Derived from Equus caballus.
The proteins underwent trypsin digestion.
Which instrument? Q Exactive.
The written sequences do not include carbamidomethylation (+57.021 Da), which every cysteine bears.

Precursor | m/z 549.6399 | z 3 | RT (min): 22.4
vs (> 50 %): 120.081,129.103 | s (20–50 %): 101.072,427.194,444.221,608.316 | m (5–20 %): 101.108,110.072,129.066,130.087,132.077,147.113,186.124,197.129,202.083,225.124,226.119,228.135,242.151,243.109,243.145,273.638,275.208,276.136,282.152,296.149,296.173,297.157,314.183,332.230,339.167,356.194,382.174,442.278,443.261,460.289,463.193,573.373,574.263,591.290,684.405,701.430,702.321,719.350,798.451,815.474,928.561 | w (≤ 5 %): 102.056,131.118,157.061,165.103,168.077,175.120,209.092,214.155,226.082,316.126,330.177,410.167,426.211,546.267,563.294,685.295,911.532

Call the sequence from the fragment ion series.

Taking the precursor at m/z 549.6399 with its charge of 3+, we get a neutral mass of 1645.898 Da.

From a start of water plus a proton (19.018), the y ions read from the C-terminal end:
y1 147.113: +128.095 = K
y2 275.208: +128.095 = K
y3 332.230: +57.022 = G
y4 460.289: +128.059 = Q
y5 573.373: +113.084 = L/I
y6 701.430: +128.057 = Q
y7 815.474: +114.044 = N
y8 928.561: +113.087 = L/I
From the final y ion to the full peptide (MH+): 718.34 = residues not identified by this step

b ladder, read from the N-terminal end, beginning with a proton (1.007):
b2 243.145: +242.138 = perhaps E + L/I, or K + N (order unknown)
b3 330.177: +87.032 = S
b4 444.221: +114.044 = N
b5 591.290: +147.069 = F
b6 719.350: +128.060 = Q

These singly charged ions give only part of the sequence: <242.138>SNFQLNQLQGKK. Each L may be isoleucine.

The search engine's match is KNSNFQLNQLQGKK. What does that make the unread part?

Gap 242.138 -> KN (242.138)
The whole peptide comes to 1645.890 Da, against 1645.898 measured.

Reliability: 99%
Peaks accounted for:
101.072 → immonium Q
101.108 → a1+
120.081 → immonium F
129.103 → y1-H2O+
130.087 → y1-NH3+
147.113 → y1+
186.124 → int(GK)
202.083 → int(NS)
214.155 → int(QL-CO)
226.119 → b2-NH3+
228.135 → int(LN)
242.151 → int(QL)
243.109 → int(NQ)
243.145 → b2+
275.208 → y2+
276.136 → int(FQ)
296.149 → b5++
314.183 → int(QGK)
316.126 → int(NSN)
330.177 → b3+
332.230 → y3+
356.194 → int(QLN)
426.211 → b4-H2O+
427.194 → b4-NH3+
442.278 → y4-H2O+
443.261 → y4-NH3+
444.221 → b4+
460.289 → y4+
463.193 → int(NSNF)
563.294 → a5+
573.373 → y5+
574.263 → b5-NH3+
591.290 → b5+
684.405 → y6-NH3+
701.430 → y6+
702.321 → b6-NH3+
719.350 → b6+
798.451 → y7-NH3+
815.474 → y7+
911.532 → y8-NH3+
928.561 → y8+